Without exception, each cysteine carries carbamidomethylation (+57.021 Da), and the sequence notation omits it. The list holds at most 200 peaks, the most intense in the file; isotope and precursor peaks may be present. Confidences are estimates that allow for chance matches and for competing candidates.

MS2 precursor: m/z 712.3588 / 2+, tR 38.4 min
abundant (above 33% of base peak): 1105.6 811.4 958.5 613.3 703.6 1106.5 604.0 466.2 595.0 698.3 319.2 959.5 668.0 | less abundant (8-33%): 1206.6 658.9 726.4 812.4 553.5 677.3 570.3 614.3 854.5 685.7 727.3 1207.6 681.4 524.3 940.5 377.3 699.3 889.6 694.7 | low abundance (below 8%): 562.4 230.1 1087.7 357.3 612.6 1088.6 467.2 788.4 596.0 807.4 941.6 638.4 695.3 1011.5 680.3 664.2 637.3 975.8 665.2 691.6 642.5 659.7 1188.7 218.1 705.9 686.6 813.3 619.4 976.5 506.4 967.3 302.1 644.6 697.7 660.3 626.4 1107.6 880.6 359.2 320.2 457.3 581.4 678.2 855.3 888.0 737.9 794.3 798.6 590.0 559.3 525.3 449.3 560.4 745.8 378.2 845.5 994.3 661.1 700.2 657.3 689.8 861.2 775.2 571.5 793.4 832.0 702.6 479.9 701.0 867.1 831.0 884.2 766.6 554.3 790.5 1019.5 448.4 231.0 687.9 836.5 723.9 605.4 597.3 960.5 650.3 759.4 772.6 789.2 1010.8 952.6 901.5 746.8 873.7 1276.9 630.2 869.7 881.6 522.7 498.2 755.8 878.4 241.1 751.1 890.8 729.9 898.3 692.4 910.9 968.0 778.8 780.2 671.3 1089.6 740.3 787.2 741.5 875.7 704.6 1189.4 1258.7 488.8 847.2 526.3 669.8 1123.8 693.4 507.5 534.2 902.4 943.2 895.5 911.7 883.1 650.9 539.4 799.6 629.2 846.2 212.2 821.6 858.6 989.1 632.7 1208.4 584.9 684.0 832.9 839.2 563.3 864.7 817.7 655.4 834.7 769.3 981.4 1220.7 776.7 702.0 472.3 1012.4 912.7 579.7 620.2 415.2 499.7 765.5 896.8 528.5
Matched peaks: 218.1 y2 +QA, 319.2 y3 +T, 466.2 y4 +F, 613.3 y5 +F, 726.4 y6 +I, 854.5 y7 +Q, 457.3 b4, 570.3 b5 +L, 698.3 b6 +Q, 811.4 b7 +I, 958.5 b8 +F, 1105.6 b9 +F, 1206.6 b10 +T, 449.3 y4-NH3, 836.5 y7-H2O, 680.3 b6-H2O, 681.4 b6-NH3, 793.4 b7-H2O, 940.5 b8-H2O, 1188.7 b10-H2O, 703.6 parent-H2O²⁺, 467.2 y4 isotope, 614.3 y5 isotope, 699.3 b6 isotope, 727.3 y6 isotope, 812.4 b7 isotope, 855.3 y7 isotope, 959.5 b8 isotope, 1106.5 b9 isotope, 1207.6 b10 isotope
Best match: TPEELQIFFTQA (secure, 99%)
Elemental formula: C66H98N14O21; Explained intensity: 56%; Bonds covered: 7 of 11; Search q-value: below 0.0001; Precursor neutral mass: 1422.703 Da; Order not fixed by the main ion series: T1-E4, Q11-A12

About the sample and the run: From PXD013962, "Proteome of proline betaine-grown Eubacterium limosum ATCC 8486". Source organism: Eubacterium limosum. Sample conditions: strain: ATCC 8486; material: cells; medium: defined medium with 50 mM proline betaine; treatment: growth substrate proline betaine. Digestion was done with trypsin. Instrument = Orbitrap Fusion. Expect fragment mass errors of up to 0.5 m/z.